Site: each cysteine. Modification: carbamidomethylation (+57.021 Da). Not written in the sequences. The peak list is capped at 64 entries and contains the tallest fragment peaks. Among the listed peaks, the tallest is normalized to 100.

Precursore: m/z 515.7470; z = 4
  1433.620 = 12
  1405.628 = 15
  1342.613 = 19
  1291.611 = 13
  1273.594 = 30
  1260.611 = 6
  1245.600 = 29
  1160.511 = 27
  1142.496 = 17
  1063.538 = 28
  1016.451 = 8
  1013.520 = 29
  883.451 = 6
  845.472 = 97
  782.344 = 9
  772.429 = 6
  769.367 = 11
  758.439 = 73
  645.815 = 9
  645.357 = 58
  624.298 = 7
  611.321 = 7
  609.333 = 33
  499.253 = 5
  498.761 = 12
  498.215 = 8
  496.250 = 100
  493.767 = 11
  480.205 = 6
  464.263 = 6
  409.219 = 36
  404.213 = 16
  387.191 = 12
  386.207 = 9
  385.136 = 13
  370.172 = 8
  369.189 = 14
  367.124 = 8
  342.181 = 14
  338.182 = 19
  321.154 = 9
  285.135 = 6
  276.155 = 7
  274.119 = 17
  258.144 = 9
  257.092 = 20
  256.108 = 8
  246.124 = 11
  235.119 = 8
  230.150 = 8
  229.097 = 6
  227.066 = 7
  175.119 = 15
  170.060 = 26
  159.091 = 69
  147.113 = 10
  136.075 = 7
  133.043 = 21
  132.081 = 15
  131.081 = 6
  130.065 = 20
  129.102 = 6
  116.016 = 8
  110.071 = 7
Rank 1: EDGTIFHPHSGLCLSAYR (0.90)
Modified residues: only the fixed ones
Chemical formula: C90H134N26O28S
Explained intensity: 34%
Backbone bonds with an ion: 7 of 17
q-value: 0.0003
Identified fragments: 110.07 imm. H; 133.04 imm. C(cam); 136.08 imm. Y; 175.12 y1; 227.07 b2-H2O; 258.14 int. SGL; 321.15 y2-NH3; 338.18 y2; 385.14 b4-H2O; 409.22 y3; 496.25 y4; 498.22 b5-H2O; 609.33 y5; 769.37 y6; 782.34 b7-H2O; 1016.45 b9-H2O; 1160.51 b11-H2O; 1260.61 y11; 1273.59 b12-H2O; 1291.61 b12; 1433.62 b13-H2O

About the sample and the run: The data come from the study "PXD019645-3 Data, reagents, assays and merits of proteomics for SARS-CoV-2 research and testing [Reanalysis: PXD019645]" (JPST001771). Sample details: material: cells. Cleavage enzyme: trypsin. Data were collected on Orbitrap Fusion Lumos.